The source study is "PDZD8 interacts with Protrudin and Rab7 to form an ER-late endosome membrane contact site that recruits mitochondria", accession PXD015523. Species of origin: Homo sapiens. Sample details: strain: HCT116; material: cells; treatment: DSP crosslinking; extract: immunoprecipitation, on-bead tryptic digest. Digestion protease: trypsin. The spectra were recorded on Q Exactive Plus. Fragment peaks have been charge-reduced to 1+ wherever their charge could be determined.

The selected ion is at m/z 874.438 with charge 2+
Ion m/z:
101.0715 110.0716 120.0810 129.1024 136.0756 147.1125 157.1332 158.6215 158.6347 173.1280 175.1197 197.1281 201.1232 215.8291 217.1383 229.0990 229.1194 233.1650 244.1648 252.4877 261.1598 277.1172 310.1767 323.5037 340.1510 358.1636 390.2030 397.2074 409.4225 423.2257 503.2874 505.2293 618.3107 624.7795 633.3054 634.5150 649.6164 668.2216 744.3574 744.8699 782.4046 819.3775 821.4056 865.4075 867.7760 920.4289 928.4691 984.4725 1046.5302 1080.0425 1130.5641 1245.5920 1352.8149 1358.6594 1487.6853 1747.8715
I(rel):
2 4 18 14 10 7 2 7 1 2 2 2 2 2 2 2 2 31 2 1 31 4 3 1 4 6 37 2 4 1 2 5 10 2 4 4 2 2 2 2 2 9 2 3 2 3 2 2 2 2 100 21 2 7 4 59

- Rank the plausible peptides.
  {"LFELDPLTGEWHYK": 0.99}

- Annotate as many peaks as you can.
  * 147.1125 = y1
* 310.1767 = y2
* 819.3775 = y6
* 920.4289 = y7
* 1130.5641 = y9
* 1245.5920 = y10
* 1358.6594 = y11
* 744.3574 = y12^2
* 261.1598 = b2
* 390.2030 = b3
* 503.2874 = b4
* 618.3107 = b5
* 129.1024 = y1-H2O
* 233.1650 = a2
* 1747.8715 = precursor
* 201.1232 = internal LD-CO
* 229.1194 = internal LD
* 277.1172 = internal FE
* 340.1510 = internal ELD-H2O
* 358.1636 = internal ELD
* 505.2293 = internal FELD
* 110.0716 = imm H
* 120.0810 = imm F
* 136.0756 = imm Y